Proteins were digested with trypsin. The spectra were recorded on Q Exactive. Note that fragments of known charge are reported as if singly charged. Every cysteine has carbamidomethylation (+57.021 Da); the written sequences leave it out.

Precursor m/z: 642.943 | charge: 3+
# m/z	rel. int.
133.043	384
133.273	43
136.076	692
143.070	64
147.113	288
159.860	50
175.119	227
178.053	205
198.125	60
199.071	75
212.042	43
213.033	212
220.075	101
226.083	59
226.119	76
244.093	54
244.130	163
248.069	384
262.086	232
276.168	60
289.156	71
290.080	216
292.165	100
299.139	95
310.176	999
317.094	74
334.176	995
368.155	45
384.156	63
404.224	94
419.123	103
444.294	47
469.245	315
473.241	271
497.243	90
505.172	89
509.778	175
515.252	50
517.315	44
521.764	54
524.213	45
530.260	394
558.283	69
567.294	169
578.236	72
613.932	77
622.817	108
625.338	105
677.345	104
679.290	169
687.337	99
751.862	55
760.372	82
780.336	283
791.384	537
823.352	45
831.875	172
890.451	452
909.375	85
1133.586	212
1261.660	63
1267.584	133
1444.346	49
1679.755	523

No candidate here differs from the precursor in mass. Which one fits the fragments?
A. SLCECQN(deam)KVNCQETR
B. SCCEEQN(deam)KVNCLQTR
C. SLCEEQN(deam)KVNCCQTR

Candidate B, SCCEEQN(deam)KVNCLQTR. Per candidate, the matched b and y ions number 2 for A, 13 for B and 3 for C.

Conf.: near certain, 99%
Peak assignments:
133.043	imm. C(cam)
175.119	y_1
220.075	a_2
248.069	b_2
276.168	y_2
404.224	y_3
419.123	internal CEE
509.778	y_8++
517.315	y_4
558.283	y_9-H2O++
567.294	y_9++
613.932	y_14+++
622.817	y_10-NH3++
677.345	y_5
687.337	y_11-NH3++
751.862	y_12-NH3++
760.372	y_12++
791.384	y_6
831.875	y_13-NH3++
890.451	y_7
1133.586	y_9
1679.755	y_13